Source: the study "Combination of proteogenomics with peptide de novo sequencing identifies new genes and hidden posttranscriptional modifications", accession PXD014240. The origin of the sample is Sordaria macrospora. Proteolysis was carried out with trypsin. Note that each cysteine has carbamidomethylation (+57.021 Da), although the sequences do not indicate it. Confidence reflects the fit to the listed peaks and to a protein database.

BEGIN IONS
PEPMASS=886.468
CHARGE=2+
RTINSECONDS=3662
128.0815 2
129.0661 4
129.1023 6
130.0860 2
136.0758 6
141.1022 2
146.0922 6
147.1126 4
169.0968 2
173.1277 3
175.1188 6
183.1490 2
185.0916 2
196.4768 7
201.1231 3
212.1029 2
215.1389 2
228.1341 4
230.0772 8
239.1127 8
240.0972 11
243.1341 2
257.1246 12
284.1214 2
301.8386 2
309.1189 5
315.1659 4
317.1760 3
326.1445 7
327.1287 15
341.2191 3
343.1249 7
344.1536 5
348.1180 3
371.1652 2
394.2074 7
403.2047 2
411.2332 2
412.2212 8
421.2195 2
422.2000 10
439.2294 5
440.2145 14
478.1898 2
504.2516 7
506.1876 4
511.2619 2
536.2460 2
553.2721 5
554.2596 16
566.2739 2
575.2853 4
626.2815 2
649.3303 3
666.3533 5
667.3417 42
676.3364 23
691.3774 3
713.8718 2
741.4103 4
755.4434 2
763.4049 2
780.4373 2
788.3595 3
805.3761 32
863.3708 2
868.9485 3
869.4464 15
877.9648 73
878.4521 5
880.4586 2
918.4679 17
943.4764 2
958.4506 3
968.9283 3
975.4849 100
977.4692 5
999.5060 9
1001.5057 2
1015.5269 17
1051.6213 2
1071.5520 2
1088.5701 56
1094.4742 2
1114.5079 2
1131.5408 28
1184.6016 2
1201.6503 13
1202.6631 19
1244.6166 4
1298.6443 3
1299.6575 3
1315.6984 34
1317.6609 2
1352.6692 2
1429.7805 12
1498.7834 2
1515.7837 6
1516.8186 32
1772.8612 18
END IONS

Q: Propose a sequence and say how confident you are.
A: QQSINLLGLETATNNR, 99%

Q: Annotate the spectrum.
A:
  175.1188 y1
  403.2047 y3
  504.2516 y4
  575.2853 y5
  676.3364 y6
  805.3761 y7
  918.4679 y8
  975.4849 y9
  1088.5701 y10
  1201.6503 y11
  1315.6984 y12
  257.1246 b2
  344.1536 b3
  788.3595 y7-NH3
  958.4506 y9-NH3
  1071.5520 y10-NH3
  1498.7834 y14-NH3
  239.1127 b2-H2O
  240.0972 b2-NH3
  326.1445 b3-H2O
  327.1287 b3-NH3
  439.2294 b4-H2O
  440.2145 b4-NH3
  553.2721 b5-H2O
  554.2596 b5-NH3
  666.3533 b6-H2O
  667.3417 b6-NH3
  877.9648 prec-NH3++
  173.1277 internal SI-CO
  201.1231 internal SI
  215.1389 internal LE-CO
  228.1341 internal IN
  243.1341 internal LE
  315.1659 internal SIN
  341.2191 internal INL

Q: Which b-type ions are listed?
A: b2 and b3.

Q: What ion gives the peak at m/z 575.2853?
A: The ion at m/z 575.2853 is y5, corresponding to the last 5 residues (ATNNR), charge 1+.

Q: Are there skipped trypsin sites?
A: No missed cleavages.